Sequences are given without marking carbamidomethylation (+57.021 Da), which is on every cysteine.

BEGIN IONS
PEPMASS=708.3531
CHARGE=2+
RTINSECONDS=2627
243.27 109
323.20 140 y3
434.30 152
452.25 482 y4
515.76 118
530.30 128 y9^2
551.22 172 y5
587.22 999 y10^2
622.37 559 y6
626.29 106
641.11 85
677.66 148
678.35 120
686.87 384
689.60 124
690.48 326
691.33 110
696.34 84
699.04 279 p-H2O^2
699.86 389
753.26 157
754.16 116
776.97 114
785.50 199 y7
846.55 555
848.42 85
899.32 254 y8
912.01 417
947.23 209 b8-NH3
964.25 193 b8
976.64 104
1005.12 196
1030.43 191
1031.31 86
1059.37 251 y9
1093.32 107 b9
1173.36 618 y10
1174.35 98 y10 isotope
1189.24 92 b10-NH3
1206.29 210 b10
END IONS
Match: IENCNYAVELGK[Label:13C(6)] - low, 50% or LENCNYAVELGK[Label:13C(6)] - low, 50%
I/L variants: identical fragment masses.
Precursor neutral mass: 1414.692 Da

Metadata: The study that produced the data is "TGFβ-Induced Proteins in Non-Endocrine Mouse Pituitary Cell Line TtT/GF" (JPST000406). The origin of the sample is Mus musculus. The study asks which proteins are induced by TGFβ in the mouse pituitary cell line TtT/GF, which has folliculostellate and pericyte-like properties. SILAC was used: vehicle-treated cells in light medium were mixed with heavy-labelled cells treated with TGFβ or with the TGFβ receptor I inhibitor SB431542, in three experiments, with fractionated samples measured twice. The sample: strain: TtT/GF; material: cultured cells; silac mix: vehicle (light) and SB431542 TGFβ receptor I inhibitor (heavy); fraction: fraction 3. Digestion: trypsin. The data come from LTQ Orbitrap. Low-resolution MS/MS; allow 0.5 m/z on fragment masses.